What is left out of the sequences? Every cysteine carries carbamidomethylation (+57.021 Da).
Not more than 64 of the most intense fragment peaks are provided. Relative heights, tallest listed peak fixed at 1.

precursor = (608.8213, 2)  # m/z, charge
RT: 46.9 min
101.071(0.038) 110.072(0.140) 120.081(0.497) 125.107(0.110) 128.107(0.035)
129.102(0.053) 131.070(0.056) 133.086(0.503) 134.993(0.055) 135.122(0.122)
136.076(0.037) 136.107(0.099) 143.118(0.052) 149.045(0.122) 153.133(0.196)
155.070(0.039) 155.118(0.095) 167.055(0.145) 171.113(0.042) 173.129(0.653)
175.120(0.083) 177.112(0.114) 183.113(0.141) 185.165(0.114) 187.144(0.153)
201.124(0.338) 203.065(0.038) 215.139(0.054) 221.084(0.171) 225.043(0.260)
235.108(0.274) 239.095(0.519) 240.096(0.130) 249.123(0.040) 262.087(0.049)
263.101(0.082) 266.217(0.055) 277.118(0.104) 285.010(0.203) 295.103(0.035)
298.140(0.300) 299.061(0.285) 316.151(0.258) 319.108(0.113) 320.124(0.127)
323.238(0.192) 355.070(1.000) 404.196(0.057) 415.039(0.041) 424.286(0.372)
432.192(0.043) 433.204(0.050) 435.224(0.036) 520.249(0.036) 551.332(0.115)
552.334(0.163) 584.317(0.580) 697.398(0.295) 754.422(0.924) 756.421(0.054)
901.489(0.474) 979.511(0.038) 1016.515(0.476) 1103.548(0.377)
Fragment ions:
  120.08 imm. F
  135.12 y1-H2O
  136.11 y1-NH3
  143.12 GL-CO internal
  153.13 y1
  171.11 GL internal
  173.13 a2
  183.11 b2-H2O
  201.12 b2
  203.07 SD internal
  235.11 DF-CO internal
  262.09 CT internal
  263.10 DF internal
  266.22 y2
  298.14 b3-H2O
  316.15 b3
  319.11 CTG internal
  320.12 DFG internal
  323.24 y3
  424.29 y4
  432.19 GLCT internal
  584.32 y5
  697.40 y6
  754.42 y7
  901.49 y8
  1016.52 y9
  1103.55 y10
Candidate sequences:
- LSDFGLCTGLK(+6) (almost certain, 99%)
PTMs: a heavy SILAC label on K11 | Elemental formula: C47[13C]6H87N13O17S | Calculated mass: 1215.6265 Da | Error: +1.3 ppm | Matched intensity: 58% | Bond coverage: 10 of 10 | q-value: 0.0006 | Precursor neutral mass: 1215.628 Da

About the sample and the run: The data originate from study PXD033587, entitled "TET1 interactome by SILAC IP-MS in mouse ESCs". Origin (species): Mus musculus. Conditions of this sample: material: embryonic stem cells; silac mix: Tet1 FLAG IP (light) vs empty vector IP (heavy). The proteins were cleaved with trypsin. Instrument used: LTQ Orbitrap Velos. Fragmentation used: HCD.